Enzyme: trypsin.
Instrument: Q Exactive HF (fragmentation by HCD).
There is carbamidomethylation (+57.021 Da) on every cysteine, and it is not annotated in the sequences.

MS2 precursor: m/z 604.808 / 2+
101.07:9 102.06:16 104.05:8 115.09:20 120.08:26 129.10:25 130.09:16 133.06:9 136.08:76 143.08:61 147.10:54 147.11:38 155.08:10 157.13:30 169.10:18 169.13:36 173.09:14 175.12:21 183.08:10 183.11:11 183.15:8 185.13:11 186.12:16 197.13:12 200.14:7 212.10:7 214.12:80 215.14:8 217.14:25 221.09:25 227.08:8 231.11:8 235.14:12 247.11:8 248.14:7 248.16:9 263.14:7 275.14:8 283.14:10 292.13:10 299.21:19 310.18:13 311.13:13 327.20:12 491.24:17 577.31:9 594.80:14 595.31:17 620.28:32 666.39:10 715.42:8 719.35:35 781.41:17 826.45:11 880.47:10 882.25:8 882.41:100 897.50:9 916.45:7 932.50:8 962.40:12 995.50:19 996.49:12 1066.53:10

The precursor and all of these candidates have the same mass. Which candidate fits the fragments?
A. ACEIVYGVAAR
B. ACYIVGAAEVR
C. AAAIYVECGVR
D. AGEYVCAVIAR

AAAIYVECGVR, labeled C. b and y ions matched in the spectrum: 1 for A, 1 for B, 10 for C and 1 for D.

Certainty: confident, 99%
Annotation: 175.12 y1 +R, 491.24 y4 +CGV, 620.28 y5 +E, 719.35 y6 +V, 882.41 y7 +Y, 995.50 y8 +I, 1066.53 y9 +A, 143.08 b2 +AA, 214.12 b3 +A, 327.20 b4 +I, 115.09 a2, 186.12 a3, 299.21 a4, 157.13 int AI-CO, 185.13 int AI, 235.14 int YV-CO, 263.14 int YV, 102.06 immonium E, 136.08 immonium Y